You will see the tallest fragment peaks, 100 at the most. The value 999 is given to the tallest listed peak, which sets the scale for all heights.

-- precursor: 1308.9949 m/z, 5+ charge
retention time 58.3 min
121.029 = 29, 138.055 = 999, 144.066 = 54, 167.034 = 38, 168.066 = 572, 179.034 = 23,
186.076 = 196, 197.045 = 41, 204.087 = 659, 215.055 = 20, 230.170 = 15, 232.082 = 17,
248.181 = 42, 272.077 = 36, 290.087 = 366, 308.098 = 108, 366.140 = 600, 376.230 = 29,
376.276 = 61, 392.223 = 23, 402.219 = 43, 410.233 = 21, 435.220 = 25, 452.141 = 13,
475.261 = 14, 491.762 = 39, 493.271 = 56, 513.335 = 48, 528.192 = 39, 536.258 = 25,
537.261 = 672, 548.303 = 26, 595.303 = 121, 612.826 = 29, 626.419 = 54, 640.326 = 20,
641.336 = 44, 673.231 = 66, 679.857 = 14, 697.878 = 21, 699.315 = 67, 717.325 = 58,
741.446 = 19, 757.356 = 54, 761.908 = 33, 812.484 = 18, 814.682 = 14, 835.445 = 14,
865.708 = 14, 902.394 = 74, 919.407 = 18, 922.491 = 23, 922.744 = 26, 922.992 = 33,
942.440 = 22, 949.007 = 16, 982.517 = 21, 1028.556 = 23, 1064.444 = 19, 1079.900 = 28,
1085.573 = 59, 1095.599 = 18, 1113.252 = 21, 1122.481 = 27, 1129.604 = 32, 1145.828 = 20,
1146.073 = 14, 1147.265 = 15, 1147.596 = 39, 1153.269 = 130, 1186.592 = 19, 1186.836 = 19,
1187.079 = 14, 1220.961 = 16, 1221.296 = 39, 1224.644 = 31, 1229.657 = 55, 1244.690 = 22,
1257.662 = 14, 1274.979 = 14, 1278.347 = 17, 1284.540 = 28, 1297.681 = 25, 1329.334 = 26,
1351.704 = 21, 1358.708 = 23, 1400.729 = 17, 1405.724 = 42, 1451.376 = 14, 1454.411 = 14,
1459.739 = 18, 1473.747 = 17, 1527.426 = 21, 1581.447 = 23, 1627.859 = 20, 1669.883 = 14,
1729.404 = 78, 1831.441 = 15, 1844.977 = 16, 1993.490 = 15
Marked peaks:
376.276 → y1 +K[TMT6plex]
513.335 → y2 +H
626.419 → y3 +I
741.446 → y4 +D
812.484 → y5 +A
1028.556 → y7 +SE
1129.604 → y8 +T
1257.662 → y9 +Q
1358.708 → y10 +T
679.857 → y10²⁺
402.219 → b2 +[TMT6plex]-GD
640.326 → b4 +TH
435.220 → b6²⁺ +TQ
982.517 → b7 +I
491.762 → b7²⁺
1095.599 → b8 +L
548.303 → b8²⁺
1224.644 → b9 +E
612.826 → b9²⁺
641.336 → b10²⁺ +G
697.878 → b11²⁺ +L
761.908 → b12²⁺ +Q
1669.883 → b13 +F
835.445 → b13²⁺
949.007 → b15²⁺ +NL
138.055 → ox HexNAc fragment
144.066 → ox HexNAc fragment
168.066 → ox HexNAc-2H2O
186.076 → ox HexNAc-H2O
204.087 → ox HexNAc
366.140 → ox HexHexNAc
528.192 → ox Hex2HexNAc
1085.573 → Y0³⁺
1153.269 → Y1³⁺
1220.961 → Y2³⁺
1274.979 → Y3³⁺
1627.859 → Y0²⁺
1729.404 → Y1²⁺
230.170 → intact tag
1221.296 → Y2³⁺ iso1
Proposed sequence: [TMT6plex]-GDTHTQILEGLQFNLTQTSEADIHK[TMT6plex] with an N-glycan of about 3285 Da, composition not settled, taking the precursor as the M+1 isotope peak
Estimated confidence: 90%

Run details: The sample is from Mus musculus. Sample details: strain: NOD; fraction: HiRIEF fraction 02. Digest: trypsin. Mass spectrometer: Q Exactive HF. Fragmentation method: HCD.